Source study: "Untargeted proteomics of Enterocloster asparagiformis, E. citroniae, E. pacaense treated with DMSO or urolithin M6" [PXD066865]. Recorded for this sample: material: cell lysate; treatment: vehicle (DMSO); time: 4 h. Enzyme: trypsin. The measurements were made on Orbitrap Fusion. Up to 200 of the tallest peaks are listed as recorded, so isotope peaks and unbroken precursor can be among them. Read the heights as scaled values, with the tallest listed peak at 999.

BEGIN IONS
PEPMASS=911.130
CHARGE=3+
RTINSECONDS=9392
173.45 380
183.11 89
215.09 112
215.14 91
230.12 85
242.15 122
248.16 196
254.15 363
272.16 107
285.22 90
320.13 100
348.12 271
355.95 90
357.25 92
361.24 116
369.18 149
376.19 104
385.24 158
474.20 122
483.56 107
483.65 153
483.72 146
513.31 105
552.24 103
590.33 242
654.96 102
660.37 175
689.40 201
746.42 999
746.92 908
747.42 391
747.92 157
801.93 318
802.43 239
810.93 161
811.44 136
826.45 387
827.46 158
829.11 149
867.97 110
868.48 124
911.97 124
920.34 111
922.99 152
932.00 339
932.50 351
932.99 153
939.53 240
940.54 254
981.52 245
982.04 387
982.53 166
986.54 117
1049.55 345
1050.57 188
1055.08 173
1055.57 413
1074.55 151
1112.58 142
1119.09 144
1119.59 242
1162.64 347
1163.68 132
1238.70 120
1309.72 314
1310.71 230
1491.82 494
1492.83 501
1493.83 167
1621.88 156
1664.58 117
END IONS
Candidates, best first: {"MTDFGAFVELEPGVDALLHVSQISR": 0.99}
PTMs: none; Calculated mass: 2730.3687 Da; Share of listed intensity explained: 57%; Bonds covered: 12 of 24; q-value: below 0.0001
Fragment ions:
590.33 → y5
689.40 → y6
826.45 → y7
939.53 → y8
1238.70 → y11
1491.82 → y14
746.42 → y14^2
810.93 → y15^2
932.00 → y17^2
981.52 → y18^2
1055.08 → y19^2
1119.09 → y21^2
348.12 → b3
660.37 → y12-H2O^2
801.93 → y15-H2O^2
922.99 → y17-H2O^2
215.09 → b2-H2O
320.13 → a3
254.15 → int PGV
369.18 → int PGVD
376.19 → int FVE
746.92 → y14^2 13C
747.42 → y14^2 13C2
802.43 → y15-H2O^2 13C
811.44 → y15^2 13C
827.46 → y7 13C
932.50 → y17^2 13C
940.54 → y8 13C
1119.59 → y21^2 13C
1492.83 → y14 13C
1493.83 → y14 13C2
Looks chimeric with: VTAIQFLNDAGAFLITK, charge 2, m/z 911.51; its peaks: y2 248.16, b3 272.16, y3 361.24, b4 385.24, y11 1162.64, y12 1309.72